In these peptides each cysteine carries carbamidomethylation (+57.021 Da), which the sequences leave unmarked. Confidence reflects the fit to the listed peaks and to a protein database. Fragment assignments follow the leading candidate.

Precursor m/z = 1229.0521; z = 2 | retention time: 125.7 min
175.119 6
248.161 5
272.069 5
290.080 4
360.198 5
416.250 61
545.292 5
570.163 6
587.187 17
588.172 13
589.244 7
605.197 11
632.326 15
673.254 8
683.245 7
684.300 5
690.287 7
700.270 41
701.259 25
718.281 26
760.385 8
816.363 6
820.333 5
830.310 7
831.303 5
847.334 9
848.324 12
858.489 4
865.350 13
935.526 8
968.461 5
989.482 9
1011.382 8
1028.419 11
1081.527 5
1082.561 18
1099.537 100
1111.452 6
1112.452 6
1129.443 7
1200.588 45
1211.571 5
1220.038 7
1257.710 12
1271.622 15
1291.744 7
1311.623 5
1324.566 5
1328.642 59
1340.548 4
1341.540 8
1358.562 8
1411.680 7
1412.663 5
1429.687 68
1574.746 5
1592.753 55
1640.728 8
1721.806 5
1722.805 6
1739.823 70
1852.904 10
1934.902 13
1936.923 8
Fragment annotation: 248.161: y2 +TK; 416.250: y4 +PA; 545.292: y5 +E; 632.326: y6 +S; 760.385: y7 +Q; 1099.537: y10 +PNQ; 1200.588: y11 +T; 1271.622: y12 +A; 1328.642: y13 +G; 1429.687: y14 +T; 1592.753: y15 +Y; 1739.823: y16 +F; 1852.904: y17 +I; 290.080: b2 +EC; 605.197: b5 +SNN; 718.281: b6 +I; 865.350: b7 +F; 1028.419: b8 +Y; 1358.562: b12; 1081.527: y10-H2O; 1311.623: y13-NH3; 1411.680: y14-H2O; 1412.663: y14-NH3; 1574.746: y15-H2O; 1721.806: y16-H2O; 1722.805: y16-NH3; 272.069: b2-H2O; 587.187: b5-H2O; 588.172: b5-NH3; 700.270: b6-H2O; 701.259: b6-NH3; 847.334: b7-H2O; 848.324: b7-NH3; 1011.382: b8-NH3; 1111.452: b9-H2O; 1340.548: b12-H2O; 1341.540: b12-NH3; 690.287: a6; 1220.038: precursor-H2O++; 1112.452: b9-H2O iso1
Interpretation: ECSNNIFYTGATPNQQSEPATK
Chance of being right: 99%
Formula: C103H157N29O39S
Calculated monoisotopic mass: 2456.0914 Da
Mass error: -0.7 ppm
Explained intensity: 82%
Cleavages seen: 14 of 21
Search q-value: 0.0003
Cleavage: one end was not made by the enzyme
Residues the ladder does not order: E1-C2, S3-N5, P13-Q15, P19-A20, T21-K22

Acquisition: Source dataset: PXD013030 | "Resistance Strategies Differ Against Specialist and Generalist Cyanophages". The sample: organism: Synechococcus; treatment: cyanophage infection. The digesting enzyme was trypsin. Tandem mass spectra were obtained on Q Exactive by means of HCD fragmentation.